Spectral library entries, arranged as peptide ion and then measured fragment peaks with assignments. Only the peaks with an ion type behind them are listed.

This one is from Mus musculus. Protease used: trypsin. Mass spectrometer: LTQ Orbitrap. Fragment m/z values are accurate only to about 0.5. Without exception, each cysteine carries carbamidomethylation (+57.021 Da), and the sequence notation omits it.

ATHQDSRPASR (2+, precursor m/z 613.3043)
337.5 (87) = y6²⁺, 430.2 (236) = y4, 438.3 (111) = b4
526.2 (116) = b10²⁺, 553.2 (755) = b5, 604.3 (1000) = prec-H2O²⁺
655.5 (57) = y6-H2O, 656.3 (75) = y6-NH3, 673.4 (824) = y6
674.4 (247) = y6+i, 771.4 (116) = y7-NH3, 788.6 (139) = y7
796.6 (152) = b7, 899.4 (98) = y8-NH3, 900.5 (49) = y8-NH3+i
1034.5 (114) = b10-NH3
ID confidence: 0.98